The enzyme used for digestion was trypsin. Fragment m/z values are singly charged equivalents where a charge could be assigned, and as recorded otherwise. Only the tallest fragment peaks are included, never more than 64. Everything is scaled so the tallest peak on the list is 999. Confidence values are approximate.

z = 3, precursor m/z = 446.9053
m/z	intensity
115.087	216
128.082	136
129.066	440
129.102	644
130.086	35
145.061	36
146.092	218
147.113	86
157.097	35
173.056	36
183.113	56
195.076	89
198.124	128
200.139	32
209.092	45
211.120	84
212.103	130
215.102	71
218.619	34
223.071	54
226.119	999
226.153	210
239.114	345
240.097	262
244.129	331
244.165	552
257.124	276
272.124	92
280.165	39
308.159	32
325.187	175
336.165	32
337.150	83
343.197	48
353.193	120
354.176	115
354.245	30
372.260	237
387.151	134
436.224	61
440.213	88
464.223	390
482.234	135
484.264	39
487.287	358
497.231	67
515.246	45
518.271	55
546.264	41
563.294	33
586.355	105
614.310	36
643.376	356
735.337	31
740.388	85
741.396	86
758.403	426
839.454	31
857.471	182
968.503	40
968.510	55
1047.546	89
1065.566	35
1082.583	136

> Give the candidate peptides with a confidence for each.
QQPQVN[Deamidated]GVDKPK (99%)

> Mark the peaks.
y1 (147.113), y2 (244.165), y3 (372.260), y4 (487.287), y5 (586.355), y6 (643.376), y7 (758.403), y8 (857.471), y10 (1082.583), b2 (257.124), b3 (354.176), b4 (482.234), y1-H2O (129.102), y1-NH3 (130.086), y2-H2O (226.153), y7-H2O (740.388), y8-H2O (839.454), y9-NH3 (968.503), y9-H2O^2 (484.264), y10-NH3 (1065.566), b2-H2O (239.114), b2-NH3 (240.097), b3-H2O (336.165), b3-NH3 (337.150), b4-H2O (464.223), b5-H2O (563.294), b7-H2O (735.337), internal N[Deamidated]G-CO (145.061), internal GV (157.097), internal N[Deamidated]G (173.056), internal QP-CO (198.124), internal VN[Deamidated] (215.102), internal QP (226.119), internal DK (244.129), internal VN[Deamidated]G (272.124), internal PQV (325.187), internal VDK (343.197), internal N[Deamidated]GVD (387.151), internal PQVN[Deamidated] (440.213), internal PQVN[Deamidated]G (497.231)